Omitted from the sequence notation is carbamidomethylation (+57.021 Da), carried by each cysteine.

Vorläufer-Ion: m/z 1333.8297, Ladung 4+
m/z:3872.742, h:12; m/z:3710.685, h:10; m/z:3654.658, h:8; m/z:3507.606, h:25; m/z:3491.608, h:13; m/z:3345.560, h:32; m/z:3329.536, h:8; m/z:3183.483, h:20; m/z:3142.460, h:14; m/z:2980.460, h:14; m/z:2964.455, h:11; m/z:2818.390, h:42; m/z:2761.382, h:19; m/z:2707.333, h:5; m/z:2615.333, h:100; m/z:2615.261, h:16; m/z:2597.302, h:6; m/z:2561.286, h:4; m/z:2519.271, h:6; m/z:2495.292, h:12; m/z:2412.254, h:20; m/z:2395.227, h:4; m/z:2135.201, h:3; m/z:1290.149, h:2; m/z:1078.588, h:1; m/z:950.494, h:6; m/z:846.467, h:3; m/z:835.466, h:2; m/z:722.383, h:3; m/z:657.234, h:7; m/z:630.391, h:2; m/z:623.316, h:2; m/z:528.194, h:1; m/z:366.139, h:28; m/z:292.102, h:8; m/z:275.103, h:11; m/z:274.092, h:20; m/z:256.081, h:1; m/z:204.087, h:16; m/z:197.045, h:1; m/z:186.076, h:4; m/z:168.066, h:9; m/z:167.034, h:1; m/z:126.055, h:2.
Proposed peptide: HGESVLVLDKCTN[+2919.0419]LSEGVLSVR picked at isotope +1
Certainty: 0.90
Mods: an N-glycan of composition HexNAc6Hex6Fuc1NeuAc2 on N13 | Calculated monoisotopic mass: 5330.2898 Da | Matched intensity: 59% | Bond coverage: 7 of 21 | Neutral mass: 5331.290 Da (M+1 peak)
Fragment assignments: 630.391 y6, 846.467 y8, 623.316 b6, 722.383 b7, 835.466 b8, 950.494 b9, 1078.588 b10, 168.066 HexNAc-2H2O oxonium, 186.076 HexNAc-H2O oxonium, 204.087 HexNAc oxonium, 274.092 NeuAc-H2O oxonium, 292.102 NeuAc oxonium, 366.139 HexHexNAc oxonium, 528.194 Hex2HexNAc oxonium, 657.234 HexHexNAcNeuAc oxonium, 2412.254 Y0, 2615.333 Y1, 2761.382 Y1+Fuc, 2818.390 Y2, 2964.455 Y2+Fuc, 2980.460 Y3

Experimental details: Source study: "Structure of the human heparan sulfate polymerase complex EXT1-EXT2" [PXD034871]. Sample from Homo sapiens. Protein cleavage by trypsin. Recorded on Q Exactive.